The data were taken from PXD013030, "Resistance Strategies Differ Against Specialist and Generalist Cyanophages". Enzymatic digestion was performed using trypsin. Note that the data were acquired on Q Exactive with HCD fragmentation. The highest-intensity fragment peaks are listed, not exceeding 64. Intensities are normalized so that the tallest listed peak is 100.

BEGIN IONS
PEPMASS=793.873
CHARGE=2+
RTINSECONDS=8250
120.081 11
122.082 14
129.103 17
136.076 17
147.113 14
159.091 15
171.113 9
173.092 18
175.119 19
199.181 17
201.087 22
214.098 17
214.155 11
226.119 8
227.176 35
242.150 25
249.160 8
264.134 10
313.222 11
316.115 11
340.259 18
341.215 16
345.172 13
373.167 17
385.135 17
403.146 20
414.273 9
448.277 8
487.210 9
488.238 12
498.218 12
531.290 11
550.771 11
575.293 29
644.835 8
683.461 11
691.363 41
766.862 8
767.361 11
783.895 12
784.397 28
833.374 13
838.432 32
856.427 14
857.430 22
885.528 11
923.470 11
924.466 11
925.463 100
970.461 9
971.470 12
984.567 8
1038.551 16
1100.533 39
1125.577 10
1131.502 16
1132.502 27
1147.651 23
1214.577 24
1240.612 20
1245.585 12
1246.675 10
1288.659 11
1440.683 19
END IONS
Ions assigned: 175.12 is y1 | 833.37 is y7 | 1100.53 is y10 | 550.77 is y10++ | 1214.58 is y11 | 373.17 is b2 | 487.21 is b3 | 345.17 is a2 | 159.09 is immonium W
ID: WWNPAVENQATDR
Assignment confidence: highly likely, 90%
Lower-ranked matches: -
Molecular formula: C70H99N21O22
Calculated monoisotopic mass: 1585.7274 Da
Matched intensity: 15%
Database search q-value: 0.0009
Another precursor seems to contribute: LGAVVYVSDIRPAVK [z=2] - 147.11 is y1 | 171.11 is b2 | 242.15 is b3 | 414.27 is y4 | 683.46 is y6 | 1147.65 is y10